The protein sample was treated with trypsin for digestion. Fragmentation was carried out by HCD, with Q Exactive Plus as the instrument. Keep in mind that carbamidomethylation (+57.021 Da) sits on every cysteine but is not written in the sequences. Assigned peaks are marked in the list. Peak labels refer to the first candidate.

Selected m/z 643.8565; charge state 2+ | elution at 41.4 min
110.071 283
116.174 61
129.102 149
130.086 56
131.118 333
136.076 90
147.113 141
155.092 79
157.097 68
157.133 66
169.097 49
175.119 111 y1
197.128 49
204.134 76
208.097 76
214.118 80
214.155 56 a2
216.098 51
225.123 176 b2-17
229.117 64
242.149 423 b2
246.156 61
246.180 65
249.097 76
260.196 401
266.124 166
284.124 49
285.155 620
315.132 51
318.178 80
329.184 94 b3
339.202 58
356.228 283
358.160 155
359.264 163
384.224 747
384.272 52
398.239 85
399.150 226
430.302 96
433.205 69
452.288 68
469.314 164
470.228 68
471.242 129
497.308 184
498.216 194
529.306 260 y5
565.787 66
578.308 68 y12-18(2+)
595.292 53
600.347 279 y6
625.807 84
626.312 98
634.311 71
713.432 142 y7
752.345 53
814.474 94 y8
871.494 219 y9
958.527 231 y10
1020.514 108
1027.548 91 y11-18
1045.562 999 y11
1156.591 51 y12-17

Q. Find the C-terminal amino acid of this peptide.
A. Arginine, symbol R.

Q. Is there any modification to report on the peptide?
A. No, none.

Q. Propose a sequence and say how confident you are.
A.
#1 LQSSGTIAPTGVR (prob. 99%)